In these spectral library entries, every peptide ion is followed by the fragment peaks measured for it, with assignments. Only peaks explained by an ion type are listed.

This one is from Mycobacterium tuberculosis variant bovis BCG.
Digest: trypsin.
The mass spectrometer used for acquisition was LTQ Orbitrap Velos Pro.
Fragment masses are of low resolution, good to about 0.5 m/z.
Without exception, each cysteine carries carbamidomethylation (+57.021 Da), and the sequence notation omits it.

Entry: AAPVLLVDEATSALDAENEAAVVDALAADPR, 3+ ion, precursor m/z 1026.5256
387.2	272	y_3
458.3	194	y_4
529.3	585	y_5
565.4	162	b_6
642.3	225	y_6
713.5	207	y_7
828.5	435	y_8
829.4	211	y_8 M+1
864.2	357	y_17^2+
908.7	254	b_9
920.9	447	y_18^2+
927.6	801	y_9
928.6	165	y_9 M+1
955.8	598	b_19^2+
979.7	637	b_10
982.1	154	b_20-H2O^2+
991.3	314	b_20^2+
1076.4	695	b_22^2+
1080.6	323	b_11
1097.6	303	y_11
1126.0	483	b_23^2+
1167.9	205	b_12
1168.8	219	y_12
1169.9	177	y_12 M+1
1198.7	163	y_24-H2O^2+
1210.0	301	b_25-H2O^2+
1219.0	596	b_25^2+
1220.7	319	b_13-H2O
1238.7	305	b_13
1239.9	257	b_13 M+1
1257.5	161	y_25^2+
1266.5	206	b_26-H2O^2+
1275.4	999	b_26^2+
1311.0	749	b_27^2+
1346.2	772	b_28^2+
1351.9	647	b_14
1353.0	399	b_14 M+1
1404.1	291	b_29^2+
1466.9	235	b_15
1667.0	572	b_17
1668.0	243	b_17 M+1
Assignment confidence: 0.99